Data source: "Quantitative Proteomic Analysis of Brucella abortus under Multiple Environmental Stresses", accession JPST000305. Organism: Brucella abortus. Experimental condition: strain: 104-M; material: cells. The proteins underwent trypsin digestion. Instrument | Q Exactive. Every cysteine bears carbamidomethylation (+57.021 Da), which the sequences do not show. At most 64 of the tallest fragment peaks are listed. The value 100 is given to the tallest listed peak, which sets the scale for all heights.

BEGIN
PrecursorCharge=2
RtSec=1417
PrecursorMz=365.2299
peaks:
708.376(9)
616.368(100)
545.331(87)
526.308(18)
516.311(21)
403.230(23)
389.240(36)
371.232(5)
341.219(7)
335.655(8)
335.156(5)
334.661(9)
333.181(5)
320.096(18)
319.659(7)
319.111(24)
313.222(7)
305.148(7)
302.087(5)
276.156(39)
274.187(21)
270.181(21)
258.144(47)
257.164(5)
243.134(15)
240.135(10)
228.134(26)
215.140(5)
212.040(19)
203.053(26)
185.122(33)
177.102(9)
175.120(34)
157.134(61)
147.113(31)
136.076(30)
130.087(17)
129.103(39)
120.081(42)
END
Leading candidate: LAGVIEK
Confidence: 0.99
Other possibilities: none
PTMs: none
Formula: C33H60N8O10
Precursor mass error: +2.7 ppm
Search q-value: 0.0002
Source protein: Adenylosuccinate lyase (purB, Q57DQ7)
Position in protein: 330-336
Protein's organism: Brucella abortus
Neutral mass: 728.445 Da
Identified fragments: y1-H2O = 129.103, y1-NH3 = 130.087, y1 = 147.113, a2 = 157.134, int(IE-CO) = 215.140, int(AGV) = 228.134, int(IE) = 243.134, y2-H2O = 258.144, int(GVI) = 270.181, y2 = 276.156, a4 = 313.222, b4 = 341.219, y3-H2O = 371.232, y3 = 389.240, y5 = 545.331, y6 = 616.368